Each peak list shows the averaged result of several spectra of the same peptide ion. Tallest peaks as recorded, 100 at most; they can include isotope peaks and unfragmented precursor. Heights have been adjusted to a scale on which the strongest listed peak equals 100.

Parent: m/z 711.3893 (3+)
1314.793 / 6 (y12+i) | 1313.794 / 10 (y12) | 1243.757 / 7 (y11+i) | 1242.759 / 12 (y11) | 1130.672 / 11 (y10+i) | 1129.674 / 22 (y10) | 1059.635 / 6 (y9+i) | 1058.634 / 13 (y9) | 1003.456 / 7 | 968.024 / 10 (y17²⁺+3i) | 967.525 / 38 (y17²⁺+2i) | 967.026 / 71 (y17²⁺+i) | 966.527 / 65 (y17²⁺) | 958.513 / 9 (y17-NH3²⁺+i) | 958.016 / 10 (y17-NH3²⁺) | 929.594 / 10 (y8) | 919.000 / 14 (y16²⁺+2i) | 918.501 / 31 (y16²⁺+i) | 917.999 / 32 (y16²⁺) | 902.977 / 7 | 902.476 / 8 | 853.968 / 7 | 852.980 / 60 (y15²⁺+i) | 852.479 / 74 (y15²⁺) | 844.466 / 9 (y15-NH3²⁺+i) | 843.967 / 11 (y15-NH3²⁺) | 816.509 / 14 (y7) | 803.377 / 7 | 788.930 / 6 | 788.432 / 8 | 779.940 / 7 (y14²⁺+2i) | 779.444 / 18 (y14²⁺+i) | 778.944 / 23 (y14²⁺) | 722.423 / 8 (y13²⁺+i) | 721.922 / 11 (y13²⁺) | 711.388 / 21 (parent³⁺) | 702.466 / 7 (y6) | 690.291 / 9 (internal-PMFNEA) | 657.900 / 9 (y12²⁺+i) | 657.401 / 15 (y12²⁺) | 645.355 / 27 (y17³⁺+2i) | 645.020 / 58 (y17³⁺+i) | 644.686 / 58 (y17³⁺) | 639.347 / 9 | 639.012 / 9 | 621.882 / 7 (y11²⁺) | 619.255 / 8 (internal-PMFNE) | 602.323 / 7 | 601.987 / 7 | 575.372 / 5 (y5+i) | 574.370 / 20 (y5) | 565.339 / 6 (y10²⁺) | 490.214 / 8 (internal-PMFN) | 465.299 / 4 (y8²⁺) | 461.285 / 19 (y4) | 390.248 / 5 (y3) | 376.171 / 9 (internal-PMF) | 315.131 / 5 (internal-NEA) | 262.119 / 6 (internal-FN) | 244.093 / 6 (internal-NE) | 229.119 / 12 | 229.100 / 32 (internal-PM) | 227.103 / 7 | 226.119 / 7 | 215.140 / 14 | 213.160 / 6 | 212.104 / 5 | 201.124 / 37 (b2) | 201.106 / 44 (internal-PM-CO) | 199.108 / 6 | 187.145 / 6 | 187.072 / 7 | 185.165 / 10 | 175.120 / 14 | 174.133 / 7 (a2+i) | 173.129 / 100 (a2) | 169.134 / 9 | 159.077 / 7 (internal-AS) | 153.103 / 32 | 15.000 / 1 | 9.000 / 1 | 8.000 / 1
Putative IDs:
* TVPMFNEALAELNKIASRK (0.99)
PTMs: none; Chemical formula: C94H158N26O28S; Monoisotopic mass: 2131.1460 Da; Explained intensity: 84%; Bonds covered: 15 of 18; Source protein: Small ribosomal subunit protein uS2 (rpsB, P0A7V0); Protein positions: 46-64

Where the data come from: The sample derives from Escherichia coli. Fragmented by HCD.